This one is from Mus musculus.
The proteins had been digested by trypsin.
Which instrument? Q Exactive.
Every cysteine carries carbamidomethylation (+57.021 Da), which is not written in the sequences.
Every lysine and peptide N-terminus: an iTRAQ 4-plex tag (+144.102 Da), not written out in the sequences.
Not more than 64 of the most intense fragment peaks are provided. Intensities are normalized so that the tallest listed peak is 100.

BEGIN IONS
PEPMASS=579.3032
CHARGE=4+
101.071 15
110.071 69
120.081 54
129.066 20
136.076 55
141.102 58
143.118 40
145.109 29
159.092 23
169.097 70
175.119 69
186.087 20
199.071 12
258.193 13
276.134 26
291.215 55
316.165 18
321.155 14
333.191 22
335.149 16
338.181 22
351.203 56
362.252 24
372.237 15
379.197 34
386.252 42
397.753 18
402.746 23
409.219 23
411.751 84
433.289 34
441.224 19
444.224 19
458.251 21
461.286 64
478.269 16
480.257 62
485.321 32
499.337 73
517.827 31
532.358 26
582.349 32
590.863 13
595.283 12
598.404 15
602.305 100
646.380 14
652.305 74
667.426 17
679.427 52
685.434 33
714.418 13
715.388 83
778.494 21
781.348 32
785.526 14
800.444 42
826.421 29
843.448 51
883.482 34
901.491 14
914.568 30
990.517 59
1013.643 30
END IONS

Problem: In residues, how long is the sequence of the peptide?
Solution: Peptide length = 20 residues.

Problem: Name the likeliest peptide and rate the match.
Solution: {"AVGLISHVLEQNQEGDAAYR": "very strong, 99%"}

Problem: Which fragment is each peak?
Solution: 175.119: y1, 338.181: y2, 409.219: y3, 480.257: y4, 595.283: y5, 652.305: y6, 781.348: y7, 372.237: b3, 485.321: b4, 598.404: b5, 685.434: b6, 411.751: b7²⁺, 461.286: b8²⁺, 517.827: b9²⁺, 582.349: b10²⁺, 646.380: b11²⁺, 321.155: y2-NH3, 667.426: b6-H2O, 402.746: b7-H2O²⁺, 101.071: imm(Q), 110.071: imm(H), 136.076: imm(Y), 145.109: cleaved tag

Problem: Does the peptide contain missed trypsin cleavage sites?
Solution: Missed cleavages: none.